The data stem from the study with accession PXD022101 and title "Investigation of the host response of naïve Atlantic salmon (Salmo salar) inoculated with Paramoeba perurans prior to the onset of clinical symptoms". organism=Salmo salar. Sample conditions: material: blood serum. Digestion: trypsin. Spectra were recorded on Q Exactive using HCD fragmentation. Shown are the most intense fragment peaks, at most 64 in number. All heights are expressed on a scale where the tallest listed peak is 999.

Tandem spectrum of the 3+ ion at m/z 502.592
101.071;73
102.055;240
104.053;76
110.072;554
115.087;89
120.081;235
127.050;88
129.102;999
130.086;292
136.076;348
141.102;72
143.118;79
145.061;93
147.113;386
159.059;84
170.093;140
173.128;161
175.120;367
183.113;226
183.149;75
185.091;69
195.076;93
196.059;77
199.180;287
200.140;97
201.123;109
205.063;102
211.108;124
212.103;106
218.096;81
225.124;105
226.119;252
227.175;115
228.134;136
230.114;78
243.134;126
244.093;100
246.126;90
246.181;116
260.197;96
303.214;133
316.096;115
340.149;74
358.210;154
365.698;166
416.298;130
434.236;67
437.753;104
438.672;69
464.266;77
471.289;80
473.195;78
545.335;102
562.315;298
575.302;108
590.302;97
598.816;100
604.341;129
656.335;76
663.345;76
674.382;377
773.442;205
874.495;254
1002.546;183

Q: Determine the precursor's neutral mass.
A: 1504.754 Da, obtained as 3 × (m/z − 1.00728).

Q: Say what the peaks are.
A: 175.120 (y1), 303.214 (y2), 416.298 (y3), 545.335 (y4), 674.382 (y5), 773.442 (y6), 874.495 (y7), 437.753 (y7(2+)), 1002.546 (y9), 575.302 (y10(2+)), 228.134 (b2), 464.266 (y8-18(2+)), 211.108 (b2-17), 340.149 (b3-17), 200.140 (a2), 212.103 (internal GAT-18), 230.114 (internal GAT), 102.055 (imm. E), 104.053 (imm. M)

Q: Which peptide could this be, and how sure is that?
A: LNEM(ox)GATVEELKR - 99%